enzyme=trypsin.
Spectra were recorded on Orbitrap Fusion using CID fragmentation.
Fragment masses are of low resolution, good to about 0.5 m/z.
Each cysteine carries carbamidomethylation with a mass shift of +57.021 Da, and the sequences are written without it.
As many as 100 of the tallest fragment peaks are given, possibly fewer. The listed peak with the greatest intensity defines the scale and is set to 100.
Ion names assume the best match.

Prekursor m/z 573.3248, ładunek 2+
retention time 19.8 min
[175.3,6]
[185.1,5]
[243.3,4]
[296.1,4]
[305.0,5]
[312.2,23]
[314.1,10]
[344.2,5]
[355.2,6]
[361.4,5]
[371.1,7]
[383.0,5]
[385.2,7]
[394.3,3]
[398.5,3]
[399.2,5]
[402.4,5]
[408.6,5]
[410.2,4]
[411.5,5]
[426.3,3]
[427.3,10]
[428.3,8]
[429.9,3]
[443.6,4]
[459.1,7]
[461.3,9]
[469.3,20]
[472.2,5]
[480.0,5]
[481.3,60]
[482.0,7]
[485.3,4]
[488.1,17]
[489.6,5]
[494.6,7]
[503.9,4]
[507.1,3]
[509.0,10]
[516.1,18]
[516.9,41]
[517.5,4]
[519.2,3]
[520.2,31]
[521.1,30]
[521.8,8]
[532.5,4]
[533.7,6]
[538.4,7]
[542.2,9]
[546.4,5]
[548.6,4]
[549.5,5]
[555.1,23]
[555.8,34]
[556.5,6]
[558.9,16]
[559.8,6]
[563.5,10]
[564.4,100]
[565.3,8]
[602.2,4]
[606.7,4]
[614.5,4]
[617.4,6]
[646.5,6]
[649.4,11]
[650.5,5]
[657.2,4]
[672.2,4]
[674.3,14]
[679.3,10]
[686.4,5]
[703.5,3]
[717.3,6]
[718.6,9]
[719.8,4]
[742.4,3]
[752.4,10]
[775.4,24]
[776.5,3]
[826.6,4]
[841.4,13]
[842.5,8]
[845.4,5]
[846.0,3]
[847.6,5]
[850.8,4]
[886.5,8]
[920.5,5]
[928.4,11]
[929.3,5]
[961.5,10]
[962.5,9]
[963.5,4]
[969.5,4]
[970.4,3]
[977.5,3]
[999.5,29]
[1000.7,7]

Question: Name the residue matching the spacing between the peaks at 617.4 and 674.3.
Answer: The gap equals 56.9 and corresponds to glycine (G), which has a residue mass of 57.0.

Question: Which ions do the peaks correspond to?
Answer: 461.3 = y5, 617.4 = y6 +R, 674.3 = y7 +G, 775.4 = y8 +T, 961.5 = y10 +GE, 481.3 = y10^2, 516.9 = y11^2 +A, 185.1 = b2 +LA, 742.4 = b8, 841.4 = b9 +V, 928.4 = b10 +S, 999.5 = b11 +A, 886.5 = y9-H2O, 564.4 = precursor-H2O^2, 776.5 = y8 iso1, 842.5 = b9 iso1, 929.3 = b10 iso1, 1000.7 = b11 iso1

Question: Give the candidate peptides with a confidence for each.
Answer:
1) LAGETGRGVSAK (prob. 0.99)